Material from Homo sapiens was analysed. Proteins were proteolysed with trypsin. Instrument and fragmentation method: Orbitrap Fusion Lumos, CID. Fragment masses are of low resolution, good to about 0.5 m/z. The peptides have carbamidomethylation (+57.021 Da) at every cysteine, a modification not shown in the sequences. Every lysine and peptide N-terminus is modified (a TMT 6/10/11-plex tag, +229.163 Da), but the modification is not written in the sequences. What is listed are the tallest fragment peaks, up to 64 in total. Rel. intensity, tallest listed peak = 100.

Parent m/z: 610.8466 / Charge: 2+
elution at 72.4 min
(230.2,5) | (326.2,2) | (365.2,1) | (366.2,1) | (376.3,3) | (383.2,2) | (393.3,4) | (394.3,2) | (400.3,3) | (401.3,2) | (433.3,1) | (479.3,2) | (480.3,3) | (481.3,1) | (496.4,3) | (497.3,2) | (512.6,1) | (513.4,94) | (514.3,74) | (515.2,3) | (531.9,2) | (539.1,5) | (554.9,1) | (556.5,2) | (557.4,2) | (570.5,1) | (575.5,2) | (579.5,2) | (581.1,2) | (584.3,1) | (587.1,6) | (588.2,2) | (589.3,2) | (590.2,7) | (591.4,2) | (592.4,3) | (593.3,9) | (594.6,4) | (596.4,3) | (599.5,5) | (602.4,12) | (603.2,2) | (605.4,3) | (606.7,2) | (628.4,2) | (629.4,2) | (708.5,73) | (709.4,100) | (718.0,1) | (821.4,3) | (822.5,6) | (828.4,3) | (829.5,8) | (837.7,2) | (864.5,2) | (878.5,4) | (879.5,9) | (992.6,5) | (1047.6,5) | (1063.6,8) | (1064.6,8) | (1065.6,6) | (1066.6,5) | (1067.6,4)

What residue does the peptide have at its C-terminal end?
Arginine, symbol R.

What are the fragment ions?
400.3: y4, 513.4: y5 +I, 828.4: y8 +SID, 393.3: b1 +Y, 480.3: b2 +S, 593.3: b3 +I, 708.5: b4 +D, 821.4: b5 +I, 878.5: b6 +G, 326.2: y3-17, 383.2: y4-17, 496.4: y5-17, 575.5: b3-18, 481.3: b2+i

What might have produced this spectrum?
- YSIDIGPAR - 0.99

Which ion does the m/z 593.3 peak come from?
Assignment for m/z 593.3: b3, i.e. the first 3 residues (YSI), charge 1+.

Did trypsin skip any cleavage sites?
No site was missed.

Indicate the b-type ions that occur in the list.
b1, b2, b3, b4, b5 and b6.